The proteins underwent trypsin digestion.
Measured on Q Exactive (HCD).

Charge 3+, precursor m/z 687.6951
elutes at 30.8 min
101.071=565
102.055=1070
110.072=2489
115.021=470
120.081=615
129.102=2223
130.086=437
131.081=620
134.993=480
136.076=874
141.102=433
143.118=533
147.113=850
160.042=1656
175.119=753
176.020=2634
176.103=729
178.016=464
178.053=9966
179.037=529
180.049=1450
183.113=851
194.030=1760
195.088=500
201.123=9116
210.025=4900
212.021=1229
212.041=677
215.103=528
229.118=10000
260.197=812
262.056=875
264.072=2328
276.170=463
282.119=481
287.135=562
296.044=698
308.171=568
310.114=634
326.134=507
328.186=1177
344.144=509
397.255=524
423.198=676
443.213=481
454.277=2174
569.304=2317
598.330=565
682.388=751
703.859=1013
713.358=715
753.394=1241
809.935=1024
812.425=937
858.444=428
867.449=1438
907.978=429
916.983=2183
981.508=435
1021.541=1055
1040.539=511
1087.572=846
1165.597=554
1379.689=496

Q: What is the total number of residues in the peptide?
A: Peptide length = 18 residues.

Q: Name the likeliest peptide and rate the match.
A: VEVDLVNRDPNQLN[Deamidated]GHLK (confidence 99%)

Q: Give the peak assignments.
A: 101.071 (imm(Q)), 102.055 (imm(E)), 110.072 (imm(H)), 129.102 (y1-18), 130.086 (y1-17), 147.113 (y1), 195.088 (int(GH)), 201.123 (a2), 215.103 (int(VD)), 229.118 (b2), 260.197 (y2), 308.171 (int(GHL)), 310.114 (int(N[Deamidated]GH)), 326.134 (int(EVD-18)), 328.186 (b3), 344.144 (int(EVD)), 397.255 (y3), 423.198 (int(LN[Deamidated]GH)), 443.213 (b4), 454.277 (y4), 569.304 (y5), 682.388 (y6), 703.859 (y12(2+)), 753.394 (y13(2+)), 809.935 (y14(2+)), 858.444 (y15-18(2+)), 867.449 (y15(2+)), 907.978 (y16-18(2+)), 916.983 (y16(2+)), 981.508 (y17(2+)), 1021.541 (y9), 1040.539 (b9), 1379.689 (b12)

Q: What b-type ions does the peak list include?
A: b2, b3, b4, b9 and b12.

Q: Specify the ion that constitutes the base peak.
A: The peak at m/z 229.118 comes from b2, that is, the first 2 residues (VE), charge 1+.